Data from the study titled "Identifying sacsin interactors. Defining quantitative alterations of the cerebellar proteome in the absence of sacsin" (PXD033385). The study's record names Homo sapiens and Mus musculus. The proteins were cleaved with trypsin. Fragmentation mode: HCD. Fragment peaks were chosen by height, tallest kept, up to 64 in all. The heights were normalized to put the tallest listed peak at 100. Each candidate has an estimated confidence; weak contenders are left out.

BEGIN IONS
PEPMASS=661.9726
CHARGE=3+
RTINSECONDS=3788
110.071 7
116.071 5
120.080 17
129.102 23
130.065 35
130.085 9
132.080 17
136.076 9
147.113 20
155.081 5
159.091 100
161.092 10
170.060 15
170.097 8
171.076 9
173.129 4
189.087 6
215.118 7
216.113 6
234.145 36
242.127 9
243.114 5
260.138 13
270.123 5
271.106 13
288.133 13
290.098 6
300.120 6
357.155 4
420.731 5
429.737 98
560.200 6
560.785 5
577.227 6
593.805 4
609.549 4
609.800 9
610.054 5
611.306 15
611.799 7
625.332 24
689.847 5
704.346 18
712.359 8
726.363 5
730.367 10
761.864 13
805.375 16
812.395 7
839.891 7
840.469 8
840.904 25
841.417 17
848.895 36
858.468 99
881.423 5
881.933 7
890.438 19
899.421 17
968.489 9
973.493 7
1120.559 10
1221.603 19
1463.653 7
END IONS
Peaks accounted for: 147.113 y1; 234.145 y2; 858.468 y7; 429.737 y7++; 973.493 y8; 1120.559 y9; 560.785 y9++; 1221.603 y10; 611.306 y10++; 704.346 y11++; 761.864 y12++; 805.375 y13++; 848.895 y14++; 899.421 y15++; 288.133 b2; 577.227 b5; 129.102 y1-H2O; 130.085 y1-NH3; 840.469 y7-H2O; 420.731 y7-H2O++; 839.891 y14-H2O++; 270.123 b2-H2O; 357.155 b3-H2O; 260.138 a2; 161.092 TS-CO internal; 171.076 TS-H2O internal; 189.087 TS internal; 290.098 SSD internal; 625.332 PRELE internal; 712.359 PRELES internal; 120.080 Imm-F; 159.091 Imm-W
Suggested sequence: WTSSDWTFDPRELESK (0.99)
Modified residues: none
Calculated monoisotopic mass: 1982.9010 Da
Mass error: -2.5 ppm
Matched intensity: 69%
Cleavages seen: 11 of 15
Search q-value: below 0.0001
Protein match: Kynurenine--oxoglutarate transaminase 3 (Kyat3, Q71RI9)
Position in protein: 189-204
Species: Mus musculus